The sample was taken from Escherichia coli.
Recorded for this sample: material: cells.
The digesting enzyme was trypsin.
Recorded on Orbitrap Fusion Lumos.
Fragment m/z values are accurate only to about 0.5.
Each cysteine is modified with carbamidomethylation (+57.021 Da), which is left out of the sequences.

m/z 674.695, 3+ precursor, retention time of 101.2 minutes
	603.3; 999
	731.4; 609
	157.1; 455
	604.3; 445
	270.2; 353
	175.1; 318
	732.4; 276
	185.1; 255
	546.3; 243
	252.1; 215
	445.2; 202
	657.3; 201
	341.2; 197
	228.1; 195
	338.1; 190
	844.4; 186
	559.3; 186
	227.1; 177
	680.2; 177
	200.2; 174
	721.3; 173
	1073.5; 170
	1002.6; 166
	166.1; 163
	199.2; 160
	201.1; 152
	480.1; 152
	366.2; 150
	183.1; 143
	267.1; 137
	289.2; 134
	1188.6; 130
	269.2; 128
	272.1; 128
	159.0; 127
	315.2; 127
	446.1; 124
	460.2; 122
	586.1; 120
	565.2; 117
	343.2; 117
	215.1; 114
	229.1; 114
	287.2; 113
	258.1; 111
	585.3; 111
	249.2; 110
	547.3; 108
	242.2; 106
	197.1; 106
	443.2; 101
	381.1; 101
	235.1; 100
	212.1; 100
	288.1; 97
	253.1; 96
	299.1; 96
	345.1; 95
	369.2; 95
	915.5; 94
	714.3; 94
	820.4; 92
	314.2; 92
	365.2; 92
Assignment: [Carbamyl]-LLAEHNLDASAIKGTGVGGR (confidence 0.90)
Molecular formula: C85H144N28O29
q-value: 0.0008
Protein match: Dihydrolipoyllysine-residue succinyltransferase component of 2-oxoglutarate dehydrogenase complex (sucB, P0AFG7)
Protein positions: 121-140
Taxon: Escherichia coli
Order not fixed by the main ion series: E4-N6, G16-V17
Fragment ions: 603.3 -> y(7) | 731.4 -> y(8) | 157.1 -> b(1) | 604.3 -> y(7) isotope | 270.2 -> b(2) | 175.1 -> y(1) | 732.4 -> y(8) isotope | 546.3 -> y(6) | 252.1 -> b(2)-H2O | 445.2 -> y(5) | 341.2 -> b(3) | 844.4 -> y(9) | 721.3 -> b(6) | 1073.5 -> y(12) | 1002.6 -> y(11) | 366.2 -> y(8)^2 | 289.2 -> y(3) | 1188.6 -> y(13) | 272.1 -> y(3)-NH3 | 585.3 -> y(7)-H2O or y(18)^3 | 547.3 -> y(6) isotope | 242.2 -> a(2) | 915.5 -> y(10)